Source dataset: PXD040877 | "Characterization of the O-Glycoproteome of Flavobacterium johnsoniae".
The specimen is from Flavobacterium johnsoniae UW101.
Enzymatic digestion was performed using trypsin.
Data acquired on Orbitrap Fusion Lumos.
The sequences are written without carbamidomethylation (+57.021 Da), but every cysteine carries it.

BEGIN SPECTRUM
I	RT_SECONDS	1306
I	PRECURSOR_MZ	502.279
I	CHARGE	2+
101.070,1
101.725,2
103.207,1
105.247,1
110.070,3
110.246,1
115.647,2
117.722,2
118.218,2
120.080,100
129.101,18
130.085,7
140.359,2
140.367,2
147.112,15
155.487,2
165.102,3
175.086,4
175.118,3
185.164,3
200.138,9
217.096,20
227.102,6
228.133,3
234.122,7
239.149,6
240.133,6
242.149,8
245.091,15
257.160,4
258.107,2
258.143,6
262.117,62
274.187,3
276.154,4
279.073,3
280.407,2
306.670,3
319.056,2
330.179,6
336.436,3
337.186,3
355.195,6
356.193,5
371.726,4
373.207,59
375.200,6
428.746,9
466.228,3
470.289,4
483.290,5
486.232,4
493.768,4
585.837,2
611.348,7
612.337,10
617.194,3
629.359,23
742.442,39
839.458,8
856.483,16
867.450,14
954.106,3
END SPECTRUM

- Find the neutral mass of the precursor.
  (m/z − 1.00728) × 2 = 1002.543 Da.

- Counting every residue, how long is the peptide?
  8 residues.

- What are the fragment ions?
  imm Q: 101.07
imm F: 120.08
y(1)-H2O: 129.10
y(1)-NH3: 130.09
y(1): 147.11
int. NI-CO: 200.14
int. PE: 227.10
int. NI: 228.13
a(2): 234.12
y(4)-H2O++: 242.15
b(2)-NH3: 245.09
int. QK: 257.16
y(2)-H2O: 258.14
b(2): 262.12
y(2): 276.15
y(5)-NH3++: 306.67
y(3)-H2O: 355.20
b(6)-NH3++: 356.19
y(6)++: 371.73
y(3): 373.21
b(3): 375.20
y(7)++: 428.75
y(4)-H2O: 483.29
b(4)-NH3: 486.23
parent-NH3++: 493.77
y(5)-H2O: 611.35
y(5)-NH3: 612.34
y(5): 629.36
y(6): 742.44
y(7)-NH3: 839.46
y(7): 856.48

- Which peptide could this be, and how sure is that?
    FNIQKPEK - 99%

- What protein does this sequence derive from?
  Carboxypeptidase-like regulatory domain-containing protein (Fjoh_1476, A5FJW3), residues 381 to 388.

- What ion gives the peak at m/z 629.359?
  The ion y(5) gives the peak at m/z 629.359; it corresponds to the last 5 residues (QKPEK), charge 1+.

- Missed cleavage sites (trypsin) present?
  No missed cleavages.